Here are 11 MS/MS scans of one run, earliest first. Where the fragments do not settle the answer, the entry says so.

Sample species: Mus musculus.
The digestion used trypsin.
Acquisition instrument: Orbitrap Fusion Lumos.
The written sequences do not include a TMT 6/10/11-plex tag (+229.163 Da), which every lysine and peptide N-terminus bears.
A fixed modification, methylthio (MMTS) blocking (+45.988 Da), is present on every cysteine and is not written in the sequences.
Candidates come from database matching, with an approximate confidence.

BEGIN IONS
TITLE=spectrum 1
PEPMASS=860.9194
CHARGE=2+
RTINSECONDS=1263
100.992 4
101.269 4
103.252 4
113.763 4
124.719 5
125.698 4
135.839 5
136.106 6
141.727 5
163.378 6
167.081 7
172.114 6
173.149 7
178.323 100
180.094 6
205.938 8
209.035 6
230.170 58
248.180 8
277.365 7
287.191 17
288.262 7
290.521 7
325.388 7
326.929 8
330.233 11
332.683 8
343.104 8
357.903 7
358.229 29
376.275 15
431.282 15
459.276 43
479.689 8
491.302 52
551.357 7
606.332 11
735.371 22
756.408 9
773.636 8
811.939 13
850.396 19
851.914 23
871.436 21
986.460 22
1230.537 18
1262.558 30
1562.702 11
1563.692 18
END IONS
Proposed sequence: not identified

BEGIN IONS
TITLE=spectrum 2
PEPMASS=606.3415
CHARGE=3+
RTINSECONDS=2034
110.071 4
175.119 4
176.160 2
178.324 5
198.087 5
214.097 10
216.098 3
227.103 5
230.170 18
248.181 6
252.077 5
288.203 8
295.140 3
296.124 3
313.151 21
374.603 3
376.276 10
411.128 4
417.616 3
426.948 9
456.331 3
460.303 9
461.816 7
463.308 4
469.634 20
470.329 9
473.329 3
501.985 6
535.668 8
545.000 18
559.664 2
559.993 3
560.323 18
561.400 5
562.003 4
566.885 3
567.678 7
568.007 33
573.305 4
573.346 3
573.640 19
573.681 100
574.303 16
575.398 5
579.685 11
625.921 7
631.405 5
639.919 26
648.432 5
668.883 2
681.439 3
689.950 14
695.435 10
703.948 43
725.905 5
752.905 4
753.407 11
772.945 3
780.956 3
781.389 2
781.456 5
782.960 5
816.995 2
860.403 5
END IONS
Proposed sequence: no reliable match

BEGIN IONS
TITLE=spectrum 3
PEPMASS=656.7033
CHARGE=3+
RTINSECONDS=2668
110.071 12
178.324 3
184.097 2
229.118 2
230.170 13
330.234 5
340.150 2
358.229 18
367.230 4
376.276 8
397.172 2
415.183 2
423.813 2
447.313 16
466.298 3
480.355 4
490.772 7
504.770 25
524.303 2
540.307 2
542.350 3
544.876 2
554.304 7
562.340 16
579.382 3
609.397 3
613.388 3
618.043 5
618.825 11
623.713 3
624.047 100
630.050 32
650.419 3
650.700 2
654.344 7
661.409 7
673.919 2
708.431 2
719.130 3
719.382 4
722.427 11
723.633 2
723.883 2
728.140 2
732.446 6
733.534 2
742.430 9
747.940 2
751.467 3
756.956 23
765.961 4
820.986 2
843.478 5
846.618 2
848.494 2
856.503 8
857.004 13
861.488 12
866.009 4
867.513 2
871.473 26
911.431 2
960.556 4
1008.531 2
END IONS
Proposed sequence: no reliable match

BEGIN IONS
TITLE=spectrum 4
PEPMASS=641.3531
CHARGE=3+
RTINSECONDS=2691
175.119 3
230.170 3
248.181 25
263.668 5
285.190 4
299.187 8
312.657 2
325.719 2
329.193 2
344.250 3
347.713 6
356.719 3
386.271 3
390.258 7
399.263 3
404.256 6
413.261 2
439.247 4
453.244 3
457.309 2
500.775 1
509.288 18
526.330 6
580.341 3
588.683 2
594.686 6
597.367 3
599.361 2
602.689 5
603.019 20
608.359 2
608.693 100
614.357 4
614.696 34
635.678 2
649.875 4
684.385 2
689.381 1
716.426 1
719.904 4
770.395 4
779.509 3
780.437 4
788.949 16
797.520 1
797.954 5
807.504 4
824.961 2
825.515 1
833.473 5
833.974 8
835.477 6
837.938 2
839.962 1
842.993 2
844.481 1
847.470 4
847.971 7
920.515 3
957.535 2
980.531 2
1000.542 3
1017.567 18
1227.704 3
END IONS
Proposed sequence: RT[+79.9663]GAPGAFHRWK, 25%; none of these, 75%
What each peak is: {"230.17": "tag ion", "263.67": "b3-H3PO4^2", "299.19": "b4-H3PO4^2", "312.66": "b3^2", "347.71": "b5-H3PO4^2", "386.27": "b1", "526.33": "b3-H3PO4", "597.37": "b4-H3PO4", "608.69": "precursor-H3PO4^3", "614.36": "y8^2", "635.68": "precursor-NH3^3", "649.88": "y9^2", "719.90": "y11-H3PO4^2", "1227.70": "y8"}

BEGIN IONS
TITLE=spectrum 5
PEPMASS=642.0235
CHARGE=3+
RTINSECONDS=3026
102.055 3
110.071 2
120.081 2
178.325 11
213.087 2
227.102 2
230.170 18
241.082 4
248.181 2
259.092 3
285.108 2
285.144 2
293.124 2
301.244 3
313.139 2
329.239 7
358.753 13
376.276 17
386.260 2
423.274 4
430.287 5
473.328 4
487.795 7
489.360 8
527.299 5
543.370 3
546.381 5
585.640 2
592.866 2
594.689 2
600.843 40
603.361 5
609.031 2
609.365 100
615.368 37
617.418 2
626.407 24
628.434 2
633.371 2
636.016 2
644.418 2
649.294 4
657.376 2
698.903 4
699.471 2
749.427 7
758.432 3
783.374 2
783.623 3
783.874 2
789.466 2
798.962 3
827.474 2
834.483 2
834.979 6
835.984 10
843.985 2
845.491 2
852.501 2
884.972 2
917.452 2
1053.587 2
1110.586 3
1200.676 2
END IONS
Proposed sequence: VTLT[+79.9663]PEEEARLK, 99%
Error: +0.1 ppm; Cleavages seen: 9 of 11; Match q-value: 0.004; Taxon: Mus musculus; Residues whose order the peaks leave open: P5-E6, A9-R10
What each peak is: {"102.06": "Imm-E", "227.10": "int(PE)", "230.17": "tag ion", "241.08": "int(EE-H2O)", "259.09": "int(EE)", "301.24": "a1", "329.24": "b1", "358.75": "y4^2", "376.28": "y1", "423.27": "y5^2", "430.29": "b2", "487.80": "y6^2", "489.36": "y2", "543.37": "b3", "600.84": "y8^2", "609.37": "precursor-H3PO4^3", "626.41": "b4-H3PO4", "628.43": "y3-NH3", "636.02": "precursor-H2O^3", "698.90": "y10-H3PO4^2", "699.47": "y4-NH3", "749.43": "y11-H3PO4^2", "852.50": "b6-H3PO4", "1110.59": "b8-H3PO4", "1200.68": "y8"}

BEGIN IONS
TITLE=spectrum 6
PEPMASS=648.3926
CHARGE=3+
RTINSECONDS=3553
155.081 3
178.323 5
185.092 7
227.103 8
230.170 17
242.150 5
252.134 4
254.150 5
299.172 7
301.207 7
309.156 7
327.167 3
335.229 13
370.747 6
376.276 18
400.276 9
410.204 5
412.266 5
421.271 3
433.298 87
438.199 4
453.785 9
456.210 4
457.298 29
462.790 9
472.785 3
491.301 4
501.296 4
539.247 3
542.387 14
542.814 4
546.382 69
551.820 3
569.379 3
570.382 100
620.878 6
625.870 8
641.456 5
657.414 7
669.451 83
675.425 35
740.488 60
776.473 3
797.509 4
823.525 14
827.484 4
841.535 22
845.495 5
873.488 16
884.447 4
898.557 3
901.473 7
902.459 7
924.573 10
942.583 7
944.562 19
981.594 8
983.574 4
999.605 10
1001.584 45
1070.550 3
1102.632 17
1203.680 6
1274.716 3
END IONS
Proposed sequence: unidentified

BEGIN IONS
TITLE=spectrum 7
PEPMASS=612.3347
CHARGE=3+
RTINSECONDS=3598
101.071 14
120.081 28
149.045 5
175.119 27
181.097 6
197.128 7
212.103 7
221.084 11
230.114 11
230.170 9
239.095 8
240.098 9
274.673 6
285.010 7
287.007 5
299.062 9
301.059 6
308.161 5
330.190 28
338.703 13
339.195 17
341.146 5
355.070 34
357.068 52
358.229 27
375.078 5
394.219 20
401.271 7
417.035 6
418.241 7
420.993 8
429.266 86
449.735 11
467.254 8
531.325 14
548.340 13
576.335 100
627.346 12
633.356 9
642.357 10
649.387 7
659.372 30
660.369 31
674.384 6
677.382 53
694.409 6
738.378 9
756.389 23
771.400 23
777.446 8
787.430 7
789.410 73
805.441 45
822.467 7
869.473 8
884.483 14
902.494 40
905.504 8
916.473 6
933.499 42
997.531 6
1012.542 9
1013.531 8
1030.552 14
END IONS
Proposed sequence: no confident match

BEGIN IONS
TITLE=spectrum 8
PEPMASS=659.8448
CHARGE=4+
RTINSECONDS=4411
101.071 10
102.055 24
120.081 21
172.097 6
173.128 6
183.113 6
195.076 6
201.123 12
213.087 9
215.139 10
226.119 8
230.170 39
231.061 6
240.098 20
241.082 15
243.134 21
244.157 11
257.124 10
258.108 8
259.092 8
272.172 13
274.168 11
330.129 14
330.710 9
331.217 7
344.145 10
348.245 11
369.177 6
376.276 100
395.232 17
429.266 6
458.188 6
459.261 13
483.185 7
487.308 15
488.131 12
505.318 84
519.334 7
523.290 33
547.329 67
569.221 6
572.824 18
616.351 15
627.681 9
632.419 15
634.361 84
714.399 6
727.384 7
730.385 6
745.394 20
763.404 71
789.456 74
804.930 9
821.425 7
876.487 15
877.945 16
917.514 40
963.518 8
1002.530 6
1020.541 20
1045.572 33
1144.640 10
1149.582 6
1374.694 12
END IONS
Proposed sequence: unidentified

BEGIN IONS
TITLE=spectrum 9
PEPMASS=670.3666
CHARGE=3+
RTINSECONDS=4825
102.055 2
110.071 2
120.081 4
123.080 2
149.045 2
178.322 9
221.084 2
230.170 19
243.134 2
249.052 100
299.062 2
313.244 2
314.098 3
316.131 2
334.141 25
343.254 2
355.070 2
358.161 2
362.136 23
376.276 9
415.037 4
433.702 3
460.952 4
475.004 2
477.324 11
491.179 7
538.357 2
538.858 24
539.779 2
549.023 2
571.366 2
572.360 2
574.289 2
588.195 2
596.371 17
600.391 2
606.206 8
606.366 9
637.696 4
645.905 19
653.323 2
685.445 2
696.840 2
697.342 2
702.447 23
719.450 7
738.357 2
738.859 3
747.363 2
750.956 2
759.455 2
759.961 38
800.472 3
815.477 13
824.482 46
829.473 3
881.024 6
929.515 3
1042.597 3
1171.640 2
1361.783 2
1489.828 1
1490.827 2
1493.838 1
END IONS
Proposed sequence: unknown

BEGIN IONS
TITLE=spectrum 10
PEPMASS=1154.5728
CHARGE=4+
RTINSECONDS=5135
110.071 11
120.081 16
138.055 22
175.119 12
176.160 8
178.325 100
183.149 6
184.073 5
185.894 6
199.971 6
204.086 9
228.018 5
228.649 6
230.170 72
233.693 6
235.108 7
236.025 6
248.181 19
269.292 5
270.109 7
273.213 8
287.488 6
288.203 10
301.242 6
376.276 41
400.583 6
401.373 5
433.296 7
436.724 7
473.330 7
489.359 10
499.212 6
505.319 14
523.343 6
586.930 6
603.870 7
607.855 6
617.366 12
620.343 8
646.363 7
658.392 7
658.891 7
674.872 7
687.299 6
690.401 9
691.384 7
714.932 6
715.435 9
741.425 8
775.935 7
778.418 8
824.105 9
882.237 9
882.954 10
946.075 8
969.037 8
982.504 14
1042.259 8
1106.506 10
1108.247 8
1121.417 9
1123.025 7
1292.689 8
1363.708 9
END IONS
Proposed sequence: unidentified

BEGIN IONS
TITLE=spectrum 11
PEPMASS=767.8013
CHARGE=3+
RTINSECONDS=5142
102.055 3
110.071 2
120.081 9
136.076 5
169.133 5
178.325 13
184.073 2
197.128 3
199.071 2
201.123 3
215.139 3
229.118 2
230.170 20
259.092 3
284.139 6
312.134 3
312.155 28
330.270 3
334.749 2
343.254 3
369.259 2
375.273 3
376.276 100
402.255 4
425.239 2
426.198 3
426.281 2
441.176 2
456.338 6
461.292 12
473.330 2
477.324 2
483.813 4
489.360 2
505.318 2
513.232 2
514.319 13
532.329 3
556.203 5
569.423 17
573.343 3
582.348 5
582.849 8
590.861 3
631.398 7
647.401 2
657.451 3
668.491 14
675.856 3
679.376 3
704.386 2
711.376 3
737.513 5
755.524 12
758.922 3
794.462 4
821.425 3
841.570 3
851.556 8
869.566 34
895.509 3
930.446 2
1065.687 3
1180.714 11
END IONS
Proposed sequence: unknown